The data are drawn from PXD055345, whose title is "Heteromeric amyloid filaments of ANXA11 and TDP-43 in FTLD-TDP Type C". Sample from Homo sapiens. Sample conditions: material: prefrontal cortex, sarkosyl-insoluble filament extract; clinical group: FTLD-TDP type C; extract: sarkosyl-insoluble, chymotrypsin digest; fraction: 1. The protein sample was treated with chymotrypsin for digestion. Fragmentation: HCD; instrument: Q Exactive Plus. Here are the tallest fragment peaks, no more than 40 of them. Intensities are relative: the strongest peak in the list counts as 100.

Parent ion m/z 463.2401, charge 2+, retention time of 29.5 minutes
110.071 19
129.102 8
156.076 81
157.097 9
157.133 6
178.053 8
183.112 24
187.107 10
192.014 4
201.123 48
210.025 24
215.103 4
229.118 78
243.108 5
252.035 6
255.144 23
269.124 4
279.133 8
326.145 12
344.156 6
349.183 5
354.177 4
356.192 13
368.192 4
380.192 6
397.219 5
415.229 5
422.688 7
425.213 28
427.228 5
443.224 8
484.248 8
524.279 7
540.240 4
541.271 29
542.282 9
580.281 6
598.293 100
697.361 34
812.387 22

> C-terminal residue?
H (histidine).

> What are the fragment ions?
* 156.08 = y1
* 255.14 = y2
* 356.19 = y3
* 427.23 = y4
* 484.25 = y5
* 541.27 = y6
* 598.29 = y7
* 697.36 = y8
* 349.18 = y8²⁺
* 812.39 = y9
* 229.12 = b2
* 580.28 = y7-H2O
* 201.12 = a2
* 129.10 = internal VG-CO
* 157.10 = internal VG
* 187.11 = internal DV-CO
* 215.10 = internal DV
* 243.11 = internal GGGA
* 110.07 = Imm-H

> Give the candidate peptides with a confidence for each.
{"LDVGGGATVH": "99%"}

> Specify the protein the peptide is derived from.
Succinate--CoA ligase [ADP-forming] subunit beta, mitochondrial (SUCLA2, Q9P2R7), residues 346 to 355.